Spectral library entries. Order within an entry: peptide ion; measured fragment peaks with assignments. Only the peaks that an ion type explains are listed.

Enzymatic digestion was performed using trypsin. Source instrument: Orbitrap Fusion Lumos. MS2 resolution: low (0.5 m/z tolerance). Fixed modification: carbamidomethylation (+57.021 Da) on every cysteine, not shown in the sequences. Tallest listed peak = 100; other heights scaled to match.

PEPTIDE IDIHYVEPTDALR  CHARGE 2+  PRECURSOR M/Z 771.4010
[
Peak: 175.1, Intensity: 2 y1
Peak: 359.3, Intensity: 8 y3
Peak: 451.3, Intensity: 10 a4
Peak: 479.3, Intensity: 15 b4
Peak: 601.0, Intensity: 35 y10(2+)
Peak: 614.4, Intensity: 8 a5
Peak: 642.3, Intensity: 15 b5
Peak: 657.5, Intensity: 12 y11(2+)
Peak: 672.4, Intensity: 29 y6
Peak: 715.0, Intensity: 4 y12(2+)
Peak: 741.5, Intensity: 8 b6
Peak: 762.5, Intensity: 4 precursor-H2O(2+)
Peak: 783.5, Intensity: 3 y7-H2O
Peak: 801.4, Intensity: 29 y7
Peak: 842.5, Intensity: 3 a7
Peak: 870.5, Intensity: 8 b7
Peak: 900.5, Intensity: 66 y8
Peak: 1045.6, Intensity: 2 y9-H2O
Peak: 1063.6, Intensity: 100 y9
Peak: 1200.6, Intensity: 15 y10
Peak: 1254.6, Intensity: 2 b11
]
Match confidence: high

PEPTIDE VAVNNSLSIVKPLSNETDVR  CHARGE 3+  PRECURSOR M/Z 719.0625
[
Peak: 171.2, Intensity: 12 b2
Peak: 274.3, Intensity: 16 y2
Peak: 498.4, Intensity: 6 b5
Peak: 516.0, Intensity: 11 y9(2+)
Peak: 563.8, Intensity: 15 b11(2+)
Peak: 579.9, Intensity: 18 y10(2+)
Peak: 629.5, Intensity: 8 y11(2+) or y17(3+)
Peak: 686.1, Intensity: 11 y12(2+)
Peak: 729.6, Intensity: 34 y13(2+)
Peak: 733.4, Intensity: 5 y6
Peak: 760.2, Intensity: 5 b15-H2O(2+)
Peak: 786.2, Intensity: 24 y14(2+)
Peak: 820.5, Intensity: 13 y7
Peak: 829.7, Intensity: 37 y15(2+)
Peak: 877.8, Intensity: 8 y16-H2O(2+)
Peak: 886.7, Intensity: 35 y16(2+)
Peak: 934.8, Intensity: 18 y17-H2O(2+)
Peak: 943.8, Intensity: 81 y17(2+)
Peak: 993.3, Intensity: 56 y18(2+)
Peak: 1013.5, Intensity: 8 y9-NH3
Peak: 1028.8, Intensity: 32 y19(2+)
Peak: 1030.6, Intensity: 100 y9
Peak: 1158.6, Intensity: 29 y10
Peak: 1257.7, Intensity: 23 y11
Peak: 1370.8, Intensity: 7 y12
Peak: 1457.9, Intensity: 10 y13
]
Match confidence: high

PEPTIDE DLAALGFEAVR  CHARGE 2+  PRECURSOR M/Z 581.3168
[
Peak: 175.2, Intensity: 2 y1
Peak: 201.2, Intensity: 17 a2
Peak: 229.2, Intensity: 18 b2
Peak: 300.3, Intensity: 28 b3
Peak: 345.3, Intensity: 4 y3
Peak: 371.3, Intensity: 21 b4
Peak: 396.4, Intensity: 4 y7(2+)
Peak: 474.4, Intensity: 6 y4
Peak: 484.4, Intensity: 4 b5
Peak: 541.5, Intensity: 2 b6
Peak: 572.6, Intensity: 3 precursor-H2O(2+)
Peak: 621.4, Intensity: 13 y5
Peak: 678.4, Intensity: 100 y6
Peak: 791.5, Intensity: 59 y7
Peak: 862.5, Intensity: 54 y8
Peak: 933.6, Intensity: 49 y9
]
Match confidence: high

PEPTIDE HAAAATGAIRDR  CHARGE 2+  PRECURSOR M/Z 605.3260
[
Peak: 175.1, Intensity: 13 y1
Peak: 209.2, Intensity: 12 b2
Peak: 280.2, Intensity: 5 b3
Peak: 351.2, Intensity: 5 b4
Peak: 422.3, Intensity: 4 b5
Peak: 446.3, Intensity: 5 y3
Peak: 518.3, Intensity: 12 b11(2+)
Peak: 552.4, Intensity: 8 a7
Peak: 596.6, Intensity: 100 precursor-H2O(2+)
Peak: 687.4, Intensity: 4 y6
Peak: 770.5, Intensity: 6 y7-H2O
Peak: 788.5, Intensity: 7 y7
Peak: 842.5, Intensity: 5 y8-NH3
Peak: 859.5, Intensity: 5 y8
Peak: 912.6, Intensity: 5 y9-H2O
Peak: 930.5, Intensity: 6 y9
Peak: 983.6, Intensity: 5 y10-H2O
Peak: 984.5, Intensity: 16 y10-NH3
Peak: 1001.6, Intensity: 15 y10
Peak: 1035.6, Intensity: 48 b11
Peak: 1072.7, Intensity: 6 y11
]
Match confidence: high

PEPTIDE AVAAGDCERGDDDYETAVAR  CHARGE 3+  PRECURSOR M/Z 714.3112
[
Peak: 171.1, Intensity: 5 b2
Peak: 242.2, Intensity: 4 b3
Peak: 416.3, Intensity: 1 y4
Peak: 517.4, Intensity: 5 y5
Peak: 646.4, Intensity: 3 y6
Peak: 809.5, Intensity: 6 y7
Peak: 829.2, Intensity: 11 y14(2+)
Peak: 886.7, Intensity: 6 y15(2+)
Peak: 915.2, Intensity: 45 y16(2+)
Peak: 924.5, Intensity: 4 y8
Peak: 941.7, Intensity: 2 y17-H2O(2+)
Peak: 950.7, Intensity: 41 y17(2+)
Peak: 986.2, Intensity: 100 y18(2+)
Peak: 1039.5, Intensity: 3 y9
Peak: 1211.6, Intensity: 2 y11
]
Match confidence: high